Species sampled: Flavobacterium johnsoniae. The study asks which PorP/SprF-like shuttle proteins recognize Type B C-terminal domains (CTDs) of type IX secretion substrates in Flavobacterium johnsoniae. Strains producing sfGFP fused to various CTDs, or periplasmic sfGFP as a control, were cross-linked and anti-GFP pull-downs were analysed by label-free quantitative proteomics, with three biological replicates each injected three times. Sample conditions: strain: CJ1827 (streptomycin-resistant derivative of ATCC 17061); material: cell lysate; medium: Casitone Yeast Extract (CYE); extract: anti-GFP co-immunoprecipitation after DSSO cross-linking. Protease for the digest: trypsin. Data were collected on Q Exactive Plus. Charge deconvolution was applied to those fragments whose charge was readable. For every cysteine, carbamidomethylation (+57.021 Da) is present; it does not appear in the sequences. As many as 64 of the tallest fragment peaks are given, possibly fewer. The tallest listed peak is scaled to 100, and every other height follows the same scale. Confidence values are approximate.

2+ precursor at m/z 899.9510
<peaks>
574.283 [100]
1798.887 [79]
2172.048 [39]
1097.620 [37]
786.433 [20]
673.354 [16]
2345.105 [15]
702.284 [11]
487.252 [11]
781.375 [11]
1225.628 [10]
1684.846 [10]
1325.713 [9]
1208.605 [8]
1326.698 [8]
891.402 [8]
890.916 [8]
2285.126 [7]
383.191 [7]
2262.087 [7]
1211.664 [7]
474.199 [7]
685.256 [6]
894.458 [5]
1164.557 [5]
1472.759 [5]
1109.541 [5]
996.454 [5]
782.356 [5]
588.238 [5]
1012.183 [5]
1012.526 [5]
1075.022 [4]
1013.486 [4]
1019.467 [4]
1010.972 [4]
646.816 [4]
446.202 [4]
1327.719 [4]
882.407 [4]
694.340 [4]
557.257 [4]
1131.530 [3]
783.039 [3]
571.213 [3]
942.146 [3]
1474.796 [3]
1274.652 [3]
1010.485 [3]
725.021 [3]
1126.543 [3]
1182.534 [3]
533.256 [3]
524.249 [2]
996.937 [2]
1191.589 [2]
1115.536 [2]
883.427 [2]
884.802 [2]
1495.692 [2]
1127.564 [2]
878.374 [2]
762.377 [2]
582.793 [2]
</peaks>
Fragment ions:
574.283 → y5
673.354 → y6 +V
786.433 → y7 +L
1097.620 → y10 +PTI
1211.664 → y11 +N
1325.713 → y12 +N
1472.759 → y13 +F
1684.846 → y15 +PD
474.199 → b4
588.238 → b5 +N
702.284 → b6 +N
1013.486 → b9 +PTI
1126.543 → b10 +L
1225.628 → b11 +V
557.257 → y5-NH3
571.213 → b5-NH3
685.256 → b6-NH3
996.454 → b9-NH3
1109.541 → b10-NH3
1208.605 → b11-NH3
446.202 → a4
1798.887 → parent
Proposed sequence: NPDFNNPTILVPESNK
Confidence: 99%
Modifications: none; Calculated monoisotopic mass: 1797.8897 Da; Explained intensity: 61%; Measured neutral mass: 1797.887 Da